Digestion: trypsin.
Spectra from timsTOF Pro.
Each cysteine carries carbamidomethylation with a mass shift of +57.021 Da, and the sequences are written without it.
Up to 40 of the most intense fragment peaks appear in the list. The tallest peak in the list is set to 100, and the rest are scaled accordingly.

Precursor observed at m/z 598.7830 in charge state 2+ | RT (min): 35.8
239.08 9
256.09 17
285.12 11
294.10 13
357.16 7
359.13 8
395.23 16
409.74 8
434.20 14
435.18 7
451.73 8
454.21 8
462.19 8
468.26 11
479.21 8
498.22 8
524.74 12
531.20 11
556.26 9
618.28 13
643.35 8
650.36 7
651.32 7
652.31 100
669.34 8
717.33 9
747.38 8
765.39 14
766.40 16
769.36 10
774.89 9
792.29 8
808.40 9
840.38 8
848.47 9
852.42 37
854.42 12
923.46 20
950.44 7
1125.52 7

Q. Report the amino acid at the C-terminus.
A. That is lysine (K).

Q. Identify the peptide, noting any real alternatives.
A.
1. GESASLPCTFK (prob. 99%)

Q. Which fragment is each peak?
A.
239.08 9 ?
256.09 17 b3-H2O
285.12 11 ?
294.10 13 ?
357.16 7 ?
359.13 8 ?
395.23 16 y3
409.74 8 ?
434.20 14 ?
435.18 7 ?
451.73 8 ?
454.21 8 ?
462.19 8 ?
468.26 11 ?
479.21 8 ?
498.22 8 ?
524.74 12 ?
531.20 11 ?
556.26 9 ?
618.28 13 ?
643.35 8 ?
650.36 7 ?
651.32 7 ?
652.31 100 y5
669.34 8 ?
717.33 9 ?
747.38 8 y6-H2O
765.39 14 y6
766.40 16 ?
769.36 10 ?
774.89 9 ?
792.29 8 ?
808.40 9 ?
840.38 8 ?
848.47 9 ?
852.42 37 y7
854.42 12 ?
923.46 20 y8
950.44 7 ?
1125.52 7 ?

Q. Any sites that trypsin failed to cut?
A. No missed sites.

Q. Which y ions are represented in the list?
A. y3, y5, y6, y7 and y8.

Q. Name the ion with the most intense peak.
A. At m/z 652.31 the ion is y5, which denotes the last 5 residues (PCTFK), charge 1+.